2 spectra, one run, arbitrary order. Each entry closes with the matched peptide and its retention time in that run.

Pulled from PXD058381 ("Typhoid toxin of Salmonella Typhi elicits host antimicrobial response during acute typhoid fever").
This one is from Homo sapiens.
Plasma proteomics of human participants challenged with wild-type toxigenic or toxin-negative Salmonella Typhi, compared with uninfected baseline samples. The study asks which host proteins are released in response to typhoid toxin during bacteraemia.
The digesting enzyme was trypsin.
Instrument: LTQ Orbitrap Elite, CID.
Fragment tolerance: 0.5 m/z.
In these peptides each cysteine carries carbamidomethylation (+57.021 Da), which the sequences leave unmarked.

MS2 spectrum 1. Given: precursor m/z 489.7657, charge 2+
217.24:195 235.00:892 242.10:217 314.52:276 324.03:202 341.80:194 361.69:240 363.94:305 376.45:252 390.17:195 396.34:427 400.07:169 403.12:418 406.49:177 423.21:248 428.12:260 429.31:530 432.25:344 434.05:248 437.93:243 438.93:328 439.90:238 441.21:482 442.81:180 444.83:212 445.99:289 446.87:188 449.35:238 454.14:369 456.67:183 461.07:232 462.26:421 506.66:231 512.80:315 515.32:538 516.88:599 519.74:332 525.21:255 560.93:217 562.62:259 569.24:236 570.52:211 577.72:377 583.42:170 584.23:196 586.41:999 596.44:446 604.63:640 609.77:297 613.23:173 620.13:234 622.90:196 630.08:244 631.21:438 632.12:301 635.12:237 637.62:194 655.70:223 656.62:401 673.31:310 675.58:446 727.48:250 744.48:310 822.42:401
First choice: PHASASRPR
Match confidence: 0.99
Peak annotations:
428.12	y3
515.32	y4
586.41	y5
673.31	y6
744.48	y7
441.21	y8(2+)
235.00	b2
217.24	b2-18
Elution time: 10.3 minutes

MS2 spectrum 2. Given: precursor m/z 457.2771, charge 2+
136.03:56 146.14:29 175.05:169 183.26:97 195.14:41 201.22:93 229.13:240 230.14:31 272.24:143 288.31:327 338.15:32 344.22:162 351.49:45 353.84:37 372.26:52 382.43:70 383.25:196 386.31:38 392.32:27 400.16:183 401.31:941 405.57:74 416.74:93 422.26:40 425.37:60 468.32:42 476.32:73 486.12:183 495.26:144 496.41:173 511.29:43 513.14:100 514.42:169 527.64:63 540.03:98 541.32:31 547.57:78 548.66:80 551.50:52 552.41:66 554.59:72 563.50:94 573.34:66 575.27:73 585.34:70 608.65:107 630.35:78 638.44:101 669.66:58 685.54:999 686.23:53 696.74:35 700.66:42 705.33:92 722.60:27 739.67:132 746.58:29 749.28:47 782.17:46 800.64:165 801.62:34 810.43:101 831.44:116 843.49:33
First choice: LDGNLIIR
Match confidence: 0.99
Peak annotations:
175.05	y1
288.31	y2
401.31	y3
514.42	y4
685.54	y6
800.64	y7
229.13	b2
400.16	b4
513.14	b5
739.67	b7
495.26	b5-18
201.22	a2
372.26	a4
383.25	b4-17 or y3-18
496.41	b5-17 or y4-18
801.62	y7+i
Elution time: 74.4 minutes